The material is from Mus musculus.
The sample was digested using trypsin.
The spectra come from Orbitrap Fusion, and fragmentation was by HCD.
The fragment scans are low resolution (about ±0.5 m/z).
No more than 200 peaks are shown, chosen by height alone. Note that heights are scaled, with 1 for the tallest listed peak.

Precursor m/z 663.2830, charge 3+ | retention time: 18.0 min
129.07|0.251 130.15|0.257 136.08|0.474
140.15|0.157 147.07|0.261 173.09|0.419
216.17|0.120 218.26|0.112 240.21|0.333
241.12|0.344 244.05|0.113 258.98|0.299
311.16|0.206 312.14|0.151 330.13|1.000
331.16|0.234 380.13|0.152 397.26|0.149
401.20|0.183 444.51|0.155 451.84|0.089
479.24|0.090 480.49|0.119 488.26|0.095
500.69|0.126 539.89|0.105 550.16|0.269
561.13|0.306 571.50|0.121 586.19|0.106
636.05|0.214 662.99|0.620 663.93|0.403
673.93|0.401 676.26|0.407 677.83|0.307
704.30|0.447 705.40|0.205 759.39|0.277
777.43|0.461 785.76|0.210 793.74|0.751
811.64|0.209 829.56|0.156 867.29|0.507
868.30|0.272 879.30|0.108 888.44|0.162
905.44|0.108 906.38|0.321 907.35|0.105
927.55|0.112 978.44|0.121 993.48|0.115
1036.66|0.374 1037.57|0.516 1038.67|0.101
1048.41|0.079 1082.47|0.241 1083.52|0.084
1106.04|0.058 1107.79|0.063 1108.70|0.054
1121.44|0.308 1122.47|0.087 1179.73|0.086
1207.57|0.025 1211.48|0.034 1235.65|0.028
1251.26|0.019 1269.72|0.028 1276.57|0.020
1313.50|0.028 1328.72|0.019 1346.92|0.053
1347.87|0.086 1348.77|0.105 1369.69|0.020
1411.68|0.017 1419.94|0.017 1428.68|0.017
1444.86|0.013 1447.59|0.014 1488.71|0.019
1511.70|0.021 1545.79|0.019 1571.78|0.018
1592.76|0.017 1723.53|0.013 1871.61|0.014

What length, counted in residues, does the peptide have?
17 residues.

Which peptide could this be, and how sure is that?
1. RSDAMDTESQYSGYSYK [high, 99%]

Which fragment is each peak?
a1 or y1-H2O 129.07 | y1-NH3 130.15 | imm(Y) 136.08 | y1 147.07 | a2 216.17 | b2 244.05 | y3-NH3 380.13 | y3 397.26 | b9-H2O^2+ 488.26 | b5 or b10^2+ 561.13 | b6 676.26 | y6 704.30 | y6 iso1 705.40 | b7 777.43 | y7 867.29 | y7 iso1 868.30 | b8 906.38 | b8 iso1 907.35 | y8-NH3 978.44 | b9 993.48 | y9 1082.47 | y9 iso1 1083.52 | b10 1121.44 | b10 iso1 1122.47 | y10 1211.48

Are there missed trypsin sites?
1, on the C-terminal side of R1.

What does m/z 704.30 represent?
The peak at m/z 704.30 is the ion y6, which here means the last 6 residues (SGYSYK), charge 1+.

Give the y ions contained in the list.
y1, y3, y6, y7, y9 and y10.